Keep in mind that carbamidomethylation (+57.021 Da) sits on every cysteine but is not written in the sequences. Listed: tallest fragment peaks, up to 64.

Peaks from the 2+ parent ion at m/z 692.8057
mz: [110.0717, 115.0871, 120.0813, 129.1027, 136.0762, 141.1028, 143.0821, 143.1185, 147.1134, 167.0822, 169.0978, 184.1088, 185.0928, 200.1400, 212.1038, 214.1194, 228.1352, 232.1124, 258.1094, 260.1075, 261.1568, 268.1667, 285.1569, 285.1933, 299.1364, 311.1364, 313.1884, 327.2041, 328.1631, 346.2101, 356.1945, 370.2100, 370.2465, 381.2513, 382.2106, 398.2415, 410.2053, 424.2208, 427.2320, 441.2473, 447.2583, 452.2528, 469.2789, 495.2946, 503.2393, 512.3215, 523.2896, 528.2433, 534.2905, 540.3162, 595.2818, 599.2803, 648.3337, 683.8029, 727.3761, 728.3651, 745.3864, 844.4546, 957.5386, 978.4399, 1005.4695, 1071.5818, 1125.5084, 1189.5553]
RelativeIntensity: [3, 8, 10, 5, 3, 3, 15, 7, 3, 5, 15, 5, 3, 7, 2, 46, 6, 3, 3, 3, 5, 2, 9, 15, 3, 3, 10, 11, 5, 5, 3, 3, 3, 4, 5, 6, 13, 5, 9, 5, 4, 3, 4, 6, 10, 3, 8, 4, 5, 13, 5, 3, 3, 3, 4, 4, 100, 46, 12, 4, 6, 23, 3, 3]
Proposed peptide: QMFGDTDETVNK, highly likely
Chemical formula: C57H89N15O23S
Calculated mass: 1383.5976 Da
Backbone bonds with an ion: 4 of 11
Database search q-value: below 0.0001
Order taken from the database: Q1-M2, G4-V10
Interpreted peaks: 120.0813 [F immonium], 129.1027 [y1-18], 261.1568 [y2], 978.4399 [y9], 147.1134 [y1], 683.8029 [prec-18^2+], 1125.5084 [y10], 232.1124 [a2], 260.1075 [b2]
Likely interfering peptide: AAAVNIVPNSTGAAK [z=2] - 143.0821 [b2], 214.1194 [b3], 313.1884 [b4], 346.2101 [y4], 427.2320 [b5], 447.2583 [y5], 534.2905 [y6], 540.3162 [b6], 648.3337 [y7], 745.3864 [y8], 844.4546 [y9], 957.5386 [y10], 1071.5818 [y11]

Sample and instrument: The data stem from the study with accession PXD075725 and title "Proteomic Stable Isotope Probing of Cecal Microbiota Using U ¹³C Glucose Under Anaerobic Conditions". Recorded for this sample: organism: mouse cecal microbiota; treatment: 100% U-13C glucose labelling; medium: deoxygenated M9 medium with 0.3 g/L sodium thioglycolate; setting: anaerobic incubation. Cleaved with trypsin. Acquisition details: instrument Orbitrap Fusion Lumos, fragmentation HCD.